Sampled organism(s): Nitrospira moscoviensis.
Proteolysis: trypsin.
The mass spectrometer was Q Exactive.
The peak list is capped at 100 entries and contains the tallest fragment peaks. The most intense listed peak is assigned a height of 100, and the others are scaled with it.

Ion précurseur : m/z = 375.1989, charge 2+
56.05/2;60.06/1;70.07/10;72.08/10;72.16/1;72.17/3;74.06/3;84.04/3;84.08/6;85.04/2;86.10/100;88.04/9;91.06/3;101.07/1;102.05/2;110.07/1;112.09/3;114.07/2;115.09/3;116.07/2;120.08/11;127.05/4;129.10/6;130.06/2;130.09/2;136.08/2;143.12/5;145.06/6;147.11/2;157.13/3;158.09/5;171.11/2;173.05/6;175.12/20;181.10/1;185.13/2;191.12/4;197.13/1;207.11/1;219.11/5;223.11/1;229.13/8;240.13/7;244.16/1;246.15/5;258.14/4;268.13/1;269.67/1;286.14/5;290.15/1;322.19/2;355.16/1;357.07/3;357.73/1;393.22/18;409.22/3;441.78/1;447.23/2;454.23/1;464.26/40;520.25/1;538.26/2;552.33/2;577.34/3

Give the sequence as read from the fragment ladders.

The precursor is at m/z 375.1989, its charge is 2+, and its neutral mass is 748.383 Da.

y ions, from the C-terminus, starting at water plus a proton (19.018):
y1 175.12: +156.10 = R
y2 246.15: +71.03 = A
y3 393.22: +147.07 = F
y4 464.26: +71.04 = A
y5 577.34: +113.08 = L/I
Between the last y ion and the whole peptide (MH+): 172.05 = a gap (could be D + G, in either order)

b ladder as read from the N-terminus, with a proton (1.007) as the base:
b2 173.05: +172.04 = a gap (could be D + G, in either order)
b3 286.14: +113.09 = L/I

The steps fix [172.04]LAFAR, where a mass stands for residues that they leave open. L is written for L/I.

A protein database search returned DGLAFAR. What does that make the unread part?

DG accounts for the 172.04 gap (calc. 172.048).
The whole peptide comes to 748.387 Da, against 748.383 measured.

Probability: 99%
Marked peaks: 175.12: y1, 246.15: y2, 393.22: y3, 464.26: y4, 577.34: y5, 173.05: b2, 286.14: b3, 158.09: y1-NH3, 229.13: y2-NH3, 447.23: y4-NH3, 268.13: b3-H2O, 88.04: a1, 145.06: a2, 258.14: a3, 143.12: int GL-CO, 157.13: int LA-CO, 171.11: int GL, 185.13: int LA, 191.12: int AF-CO, 219.11: int AF, 290.15: int AFA, 86.10: immonium L/I, 112.09: immonium R-NH3, 120.08: immonium F